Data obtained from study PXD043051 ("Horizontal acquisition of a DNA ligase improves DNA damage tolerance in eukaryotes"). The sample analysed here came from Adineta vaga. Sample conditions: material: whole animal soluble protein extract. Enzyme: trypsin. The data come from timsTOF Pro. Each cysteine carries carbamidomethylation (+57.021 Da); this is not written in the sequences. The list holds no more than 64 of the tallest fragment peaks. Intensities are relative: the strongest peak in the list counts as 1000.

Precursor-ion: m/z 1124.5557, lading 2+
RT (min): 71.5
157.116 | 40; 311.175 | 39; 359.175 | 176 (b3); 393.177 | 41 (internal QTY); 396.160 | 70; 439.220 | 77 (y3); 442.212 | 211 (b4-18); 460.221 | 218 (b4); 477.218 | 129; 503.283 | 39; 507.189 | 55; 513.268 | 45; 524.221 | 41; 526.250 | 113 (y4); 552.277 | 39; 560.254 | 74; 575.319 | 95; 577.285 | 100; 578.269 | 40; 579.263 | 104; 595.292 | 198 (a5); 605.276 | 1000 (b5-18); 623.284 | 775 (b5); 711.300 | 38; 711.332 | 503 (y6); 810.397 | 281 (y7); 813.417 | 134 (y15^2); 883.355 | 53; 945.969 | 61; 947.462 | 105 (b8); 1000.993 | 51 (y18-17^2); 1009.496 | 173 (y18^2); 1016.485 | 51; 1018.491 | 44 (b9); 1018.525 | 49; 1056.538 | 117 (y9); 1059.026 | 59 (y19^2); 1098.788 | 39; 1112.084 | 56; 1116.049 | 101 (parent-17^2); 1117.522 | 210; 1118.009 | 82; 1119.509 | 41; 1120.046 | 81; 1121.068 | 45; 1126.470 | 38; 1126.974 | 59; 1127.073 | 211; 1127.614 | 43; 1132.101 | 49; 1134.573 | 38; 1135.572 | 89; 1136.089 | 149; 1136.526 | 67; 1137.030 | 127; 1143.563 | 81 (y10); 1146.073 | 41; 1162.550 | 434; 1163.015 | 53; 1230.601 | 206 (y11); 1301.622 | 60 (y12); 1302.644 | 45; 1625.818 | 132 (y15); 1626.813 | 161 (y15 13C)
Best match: MVQTYPNLASSFVVGQSYEK
Chance of being right: 99%
Mods: none; Molecular formula: C101H154N24O32S; Theoretical neutral mass: 2247.0882 Da; Intensity explained: 61%; Backbone bonds with an ion: 13 of 19; Measured neutral mass: 2247.097 Da; Residues the ladder does not order: P6-L8, F12-V13, G15-Q16, Y18-K20